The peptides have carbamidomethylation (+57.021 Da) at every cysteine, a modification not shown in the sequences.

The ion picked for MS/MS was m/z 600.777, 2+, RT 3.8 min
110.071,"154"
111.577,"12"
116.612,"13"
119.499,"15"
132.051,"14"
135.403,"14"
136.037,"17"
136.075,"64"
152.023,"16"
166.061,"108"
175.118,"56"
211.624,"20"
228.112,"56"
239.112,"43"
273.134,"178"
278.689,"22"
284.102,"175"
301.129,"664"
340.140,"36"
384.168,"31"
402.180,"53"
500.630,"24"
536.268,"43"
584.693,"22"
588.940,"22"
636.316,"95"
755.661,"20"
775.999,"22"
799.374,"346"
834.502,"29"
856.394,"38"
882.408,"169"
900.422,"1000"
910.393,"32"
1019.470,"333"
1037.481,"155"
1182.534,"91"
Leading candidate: YHTYTQTMR (almost certain, 99%)
Mods: none
Elemental formula: C52H77N15O16S
Matched intensity: 80%
Bonds covered: 5 of 8
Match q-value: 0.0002
Precursor neutral mass: 1199.539 Da
Order taken from the database: T5-M8
Peak assignments:
175.118  y1
636.316  y5
799.374  y6
900.422  y7
1037.481  y8
301.129  b2
402.180  b3
882.408  y7-H2O
1019.470  y8-H2O
384.168  b3-H2O
273.134  a2
239.112  internal HT
110.071  imm(H)
136.075  imm(Y)

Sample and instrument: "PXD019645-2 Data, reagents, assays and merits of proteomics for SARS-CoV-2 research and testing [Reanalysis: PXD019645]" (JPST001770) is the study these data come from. Proteins were digested with trypsin. The instrument was Orbitrap Fusion Lumos.